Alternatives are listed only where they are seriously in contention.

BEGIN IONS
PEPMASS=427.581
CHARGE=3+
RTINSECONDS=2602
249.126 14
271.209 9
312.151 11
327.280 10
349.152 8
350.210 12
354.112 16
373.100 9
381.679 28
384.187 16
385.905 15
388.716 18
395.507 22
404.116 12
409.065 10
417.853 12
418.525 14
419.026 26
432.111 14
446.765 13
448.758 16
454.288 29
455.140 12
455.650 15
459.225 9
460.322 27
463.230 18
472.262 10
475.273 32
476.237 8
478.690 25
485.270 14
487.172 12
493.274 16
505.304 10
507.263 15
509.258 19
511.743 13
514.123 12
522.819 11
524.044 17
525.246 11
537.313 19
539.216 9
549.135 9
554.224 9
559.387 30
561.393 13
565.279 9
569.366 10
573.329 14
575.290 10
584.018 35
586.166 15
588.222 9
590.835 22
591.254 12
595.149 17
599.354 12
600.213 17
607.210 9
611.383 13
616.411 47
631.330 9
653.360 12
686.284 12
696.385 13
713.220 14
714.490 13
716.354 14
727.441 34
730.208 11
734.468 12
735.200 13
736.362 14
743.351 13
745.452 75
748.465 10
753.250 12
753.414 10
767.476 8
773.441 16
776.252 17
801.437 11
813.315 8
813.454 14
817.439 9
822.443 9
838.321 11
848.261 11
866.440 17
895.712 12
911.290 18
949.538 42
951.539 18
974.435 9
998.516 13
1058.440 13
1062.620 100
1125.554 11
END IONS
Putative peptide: AFIGFEGVKGKK (99%)
Mods: none
Explained intensity: 24%
Cleavages seen: 7 of 11
Source protein: Desmoplakin (DSP, P15924)
Position in protein: 2694-2705
Annotation: y8(2+) at 446.765, y4 at 460.322, y9(2+) at 475.273, y5 at 559.387, y6 at 616.411, y7-H2O at 727.441, y7 at 745.452, y9 at 949.538, y10 at 1062.620

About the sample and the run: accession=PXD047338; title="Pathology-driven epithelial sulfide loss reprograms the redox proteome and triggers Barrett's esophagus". organism=Homo sapiens. Sample details: material: esophageal biopsy. Digest: trypsin. Acquisition was done on timsTOF Pro 2.